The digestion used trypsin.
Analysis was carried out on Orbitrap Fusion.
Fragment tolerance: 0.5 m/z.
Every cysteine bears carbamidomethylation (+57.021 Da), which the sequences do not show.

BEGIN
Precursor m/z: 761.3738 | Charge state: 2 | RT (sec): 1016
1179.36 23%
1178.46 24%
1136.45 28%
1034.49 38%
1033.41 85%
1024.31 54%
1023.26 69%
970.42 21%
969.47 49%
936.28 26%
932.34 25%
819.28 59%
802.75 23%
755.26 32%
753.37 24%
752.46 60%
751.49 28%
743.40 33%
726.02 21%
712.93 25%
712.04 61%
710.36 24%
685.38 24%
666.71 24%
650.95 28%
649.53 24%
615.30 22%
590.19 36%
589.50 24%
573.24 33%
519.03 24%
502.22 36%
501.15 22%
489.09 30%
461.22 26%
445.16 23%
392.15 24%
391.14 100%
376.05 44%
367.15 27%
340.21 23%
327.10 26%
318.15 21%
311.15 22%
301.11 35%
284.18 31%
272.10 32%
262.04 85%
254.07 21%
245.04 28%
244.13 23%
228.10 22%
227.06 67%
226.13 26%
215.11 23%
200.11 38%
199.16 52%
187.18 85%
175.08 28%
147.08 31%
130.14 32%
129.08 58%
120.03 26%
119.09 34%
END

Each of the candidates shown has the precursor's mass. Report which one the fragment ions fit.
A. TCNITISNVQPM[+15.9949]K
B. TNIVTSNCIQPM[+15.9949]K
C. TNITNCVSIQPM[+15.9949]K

A = TCNITISNVQPM[+15.9949]K. Count the b and y ions that match: 12 for A, 4 for B and 4 for C.

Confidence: confident, 99%
Fragment ions: 129.08 -> y1-H2O, 147.08 -> y1, 244.13 -> b2-H2O, 262.04 -> b2, 367.15 -> y6^2, 376.05 -> b3, 391.14 -> y3, 392.15 -> y3 isotope, 461.22 -> a4, 489.09 -> b4, 501.15 -> y4-H2O, 590.19 -> b5, 752.46 -> parent-H2O^2, 819.28 -> y7, 932.34 -> y8, 1033.41 -> y9, 1034.49 -> y9 isotope